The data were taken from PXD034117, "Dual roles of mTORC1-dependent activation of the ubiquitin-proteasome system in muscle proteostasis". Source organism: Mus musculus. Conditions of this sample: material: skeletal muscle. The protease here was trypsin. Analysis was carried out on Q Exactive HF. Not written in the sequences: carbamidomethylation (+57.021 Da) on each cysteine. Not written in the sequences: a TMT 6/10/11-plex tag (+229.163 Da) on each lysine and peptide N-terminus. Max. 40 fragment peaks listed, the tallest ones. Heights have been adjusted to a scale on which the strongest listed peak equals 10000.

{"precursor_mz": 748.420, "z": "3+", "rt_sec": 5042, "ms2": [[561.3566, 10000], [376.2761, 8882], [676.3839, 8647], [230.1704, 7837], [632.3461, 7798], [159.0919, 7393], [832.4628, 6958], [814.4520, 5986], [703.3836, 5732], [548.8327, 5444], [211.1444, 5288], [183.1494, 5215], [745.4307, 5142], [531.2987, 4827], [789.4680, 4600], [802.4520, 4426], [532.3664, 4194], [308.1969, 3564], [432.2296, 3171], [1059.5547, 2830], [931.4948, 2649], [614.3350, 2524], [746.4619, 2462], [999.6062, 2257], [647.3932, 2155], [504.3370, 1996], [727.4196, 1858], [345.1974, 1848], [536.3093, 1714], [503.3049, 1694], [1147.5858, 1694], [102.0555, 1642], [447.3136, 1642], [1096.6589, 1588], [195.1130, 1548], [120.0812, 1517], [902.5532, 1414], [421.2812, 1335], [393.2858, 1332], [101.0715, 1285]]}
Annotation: y4+ 561.3566; y1+ 376.2761; y5+ 676.3839; intact tag 230.1704; b4+ 632.3461; W immonium 159.0919; b6+ 832.4628; b6-H2O+ 814.4520; y9++ 548.8327; internal-PL 211.1444; internal-PL-CO 183.1494; b5+ 745.4307; b3+ 531.2987; y6+ 789.4680; internal-PPL 308.1969; b2+ 432.2296; b4-H2O+ 614.3350; y8+ 999.6062; y3+ 504.3370; b5-H2O+ 727.4196; b1+ 345.1974; internal-PPLID 536.3093; a3+ 503.3049; b8+ 1147.5858; E immonium 102.0555; y2+ 447.3136; y9+ 1096.6589; internal-PP 195.1130; y7+ 902.5532; internal-PPLI 421.2812
Proposed sequence: DSVTLSWEPPLIDGGAK - very high
Modifications: only the fixed ones; Monoisotopic mass: 2242.2251 Da; Cleavages seen: 15 of 16; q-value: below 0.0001; From protein: Titin (Ttn, A2ASS6); Position in protein: 27002-27018; Protein's organism: Mus musculus